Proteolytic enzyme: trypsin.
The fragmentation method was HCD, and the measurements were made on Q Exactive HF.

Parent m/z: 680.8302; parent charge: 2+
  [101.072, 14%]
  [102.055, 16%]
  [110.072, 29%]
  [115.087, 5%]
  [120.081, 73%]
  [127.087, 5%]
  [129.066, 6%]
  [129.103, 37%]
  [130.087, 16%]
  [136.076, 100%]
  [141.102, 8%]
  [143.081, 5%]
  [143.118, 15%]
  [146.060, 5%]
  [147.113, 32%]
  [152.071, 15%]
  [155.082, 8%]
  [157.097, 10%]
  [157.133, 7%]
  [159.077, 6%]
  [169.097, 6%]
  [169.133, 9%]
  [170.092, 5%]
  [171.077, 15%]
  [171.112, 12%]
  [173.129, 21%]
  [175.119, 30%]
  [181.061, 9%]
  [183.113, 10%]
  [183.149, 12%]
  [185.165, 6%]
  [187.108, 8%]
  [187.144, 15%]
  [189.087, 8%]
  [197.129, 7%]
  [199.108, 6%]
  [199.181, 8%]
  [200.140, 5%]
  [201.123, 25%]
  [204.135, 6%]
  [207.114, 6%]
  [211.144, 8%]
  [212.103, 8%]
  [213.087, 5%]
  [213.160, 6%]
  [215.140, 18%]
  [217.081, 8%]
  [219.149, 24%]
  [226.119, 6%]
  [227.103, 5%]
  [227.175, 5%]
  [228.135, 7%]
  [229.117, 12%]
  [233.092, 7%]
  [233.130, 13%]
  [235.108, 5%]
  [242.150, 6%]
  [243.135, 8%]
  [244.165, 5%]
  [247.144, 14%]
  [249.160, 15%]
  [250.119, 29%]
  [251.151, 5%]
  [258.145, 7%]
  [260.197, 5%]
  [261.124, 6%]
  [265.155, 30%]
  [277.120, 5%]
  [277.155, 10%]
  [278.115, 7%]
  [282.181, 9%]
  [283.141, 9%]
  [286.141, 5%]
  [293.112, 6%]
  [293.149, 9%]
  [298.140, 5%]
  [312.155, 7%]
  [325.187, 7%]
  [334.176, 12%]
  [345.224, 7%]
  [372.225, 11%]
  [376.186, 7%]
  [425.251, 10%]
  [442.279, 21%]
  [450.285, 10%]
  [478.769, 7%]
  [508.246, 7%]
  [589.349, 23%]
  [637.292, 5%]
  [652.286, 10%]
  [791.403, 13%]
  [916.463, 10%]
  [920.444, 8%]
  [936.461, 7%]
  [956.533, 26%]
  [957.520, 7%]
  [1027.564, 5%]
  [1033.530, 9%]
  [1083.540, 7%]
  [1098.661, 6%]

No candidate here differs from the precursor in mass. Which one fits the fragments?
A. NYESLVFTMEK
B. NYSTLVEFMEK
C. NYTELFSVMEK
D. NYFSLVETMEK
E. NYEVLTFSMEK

Final answer: D, NYFSLVETMEK. A count of matched b and y ions gives 4 for A, 3 for B, 3 for C, 6 for D and 3 for E.

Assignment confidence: probable
Identified fragments:
102.055: immonium E
120.081: immonium F
129.103: y1-H2O
130.087: y1-NH3
136.076: immonium Y
147.113: y1
250.119: a2
258.145: y2-H2O
278.115: b2
508.246: y4
637.292: y5
936.461: y8
1083.540: y9